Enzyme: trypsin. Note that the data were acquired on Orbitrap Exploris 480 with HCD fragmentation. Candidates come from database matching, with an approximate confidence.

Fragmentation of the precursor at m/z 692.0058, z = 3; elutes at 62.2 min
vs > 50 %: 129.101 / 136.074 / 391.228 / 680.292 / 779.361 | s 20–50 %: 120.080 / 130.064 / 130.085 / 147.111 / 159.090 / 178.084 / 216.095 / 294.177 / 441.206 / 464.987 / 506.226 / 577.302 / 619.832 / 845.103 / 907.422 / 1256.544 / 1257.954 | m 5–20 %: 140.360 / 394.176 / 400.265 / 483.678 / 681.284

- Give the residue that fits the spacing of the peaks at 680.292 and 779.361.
  Peak-to-peak difference 99.069; matches valine (V), residue mass 99.068.

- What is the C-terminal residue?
  K = lysine.

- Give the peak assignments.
  147.111 y1; 294.177 y2; 391.228 y3; 577.302 y4; 506.226 b4; 680.292 b6; 779.361 b7; 907.422 b8; 129.101 y1-H2O; 130.085 y1-NH3; 216.095 int QS; 120.080 Imm-F; 159.090 Imm-W

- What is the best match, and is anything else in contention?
  RFSDSSVQSDM(ox)KLWPFK (confidence 99%)

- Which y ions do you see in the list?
  y1, y2, y3 and y4.

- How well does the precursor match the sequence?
  Expected m/z 692.0069; deviation -1.6 ppm.

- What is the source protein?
  Heat shock 70 kDa protein 1 (HSP70-1, P22953), residues 80 to 96; it is shared, with other genes numbering 1.